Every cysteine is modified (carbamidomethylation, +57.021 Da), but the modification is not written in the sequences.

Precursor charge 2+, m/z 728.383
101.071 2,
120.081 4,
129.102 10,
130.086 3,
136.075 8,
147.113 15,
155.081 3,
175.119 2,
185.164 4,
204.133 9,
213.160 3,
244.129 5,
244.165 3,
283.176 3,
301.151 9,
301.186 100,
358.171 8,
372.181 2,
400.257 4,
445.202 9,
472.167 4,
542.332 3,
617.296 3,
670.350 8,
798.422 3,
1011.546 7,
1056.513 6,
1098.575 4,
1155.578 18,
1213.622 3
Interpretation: K[GG]DSPSVWAAVPGK, high
Monoisotopic mass: 1454.7518 Da | Share of listed intensity explained: 77% | Bonds covered: 8 of 12 | Protein match: Profilin-1 (Pfn1, P62962) | Position in protein: 26-38 | Species: Mus musculus | Precursor neutral mass: 1454.751 Da | Cleavage: one end was not made by the enzyme | Residues the ladder does not order: P4-W7
Peaks accounted for:
101.071 2 <unknown>,
120.081 4 <unknown>,
129.102 10 <y1-H2O>,
130.086 3 <y1-NH3>,
136.075 8 <unknown>,
147.113 15 <y1>,
155.081 3 <int PG>,
175.119 2 <unknown>,
185.164 4 <unknown>,
204.133 9 <y2>,
213.160 3 <unknown>,
244.129 5 <unknown>,
244.165 3 <unknown>,
283.176 3 <y3-H2O>,
301.151 9 <unknown>,
301.186 100 <y3>,
358.171 8 <b2>,
372.181 2 <unknown>,
400.257 4 <y4>,
445.202 9 <b3>,
472.167 4 <unknown>,
542.332 3 <y6>,
617.296 3 <unknown>,
670.350 8 <unknown>,
798.422 3 <unknown>,
1011.546 7 <y10>,
1056.513 6 <b9>,
1098.575 4 <y11>,
1155.578 18 <b10>,
1213.622 3 <y12>

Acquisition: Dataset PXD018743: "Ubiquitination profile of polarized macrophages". Sample: Mus musculus. Sample conditions: material: macrophages; treatment: lipopolysaccharide; extract: K-ε-GG ubiquitin remnant peptide enrichment. Peptides were produced with trypsin as the protease. The fragmentation method was HCD, and the measurements were made on Q Exactive.